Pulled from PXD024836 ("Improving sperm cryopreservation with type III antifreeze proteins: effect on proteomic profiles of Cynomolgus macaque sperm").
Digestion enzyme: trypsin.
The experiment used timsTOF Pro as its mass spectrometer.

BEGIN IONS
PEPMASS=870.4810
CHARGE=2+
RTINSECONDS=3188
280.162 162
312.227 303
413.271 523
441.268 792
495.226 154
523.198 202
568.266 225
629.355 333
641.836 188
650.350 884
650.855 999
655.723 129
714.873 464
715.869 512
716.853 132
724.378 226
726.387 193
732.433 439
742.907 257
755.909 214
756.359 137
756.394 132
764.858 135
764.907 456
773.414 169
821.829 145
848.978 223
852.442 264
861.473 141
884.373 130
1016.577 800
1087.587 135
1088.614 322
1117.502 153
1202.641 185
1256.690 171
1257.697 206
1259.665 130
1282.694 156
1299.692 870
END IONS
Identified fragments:
y6 732.433
y10 1016.577
y12 +DA 1202.641
y13 +P 1299.692
y13++ 650.350
y14++ +E 714.873
b3 +VLV 312.227
b4 +E 441.268
b7 +PDA 724.378
b9 +GA 852.442
y13-NH3++ 641.836
a4 413.271
parent-H2O++ 861.473
y13++ 13C 650.855
Candidate: VLVEPDAGAGVAVMK[Carbamyl]LK - very low; alternatively VLVEPDAGAGVAVMKLK[Carbamyl] - very low
The site of the modification is ambiguous.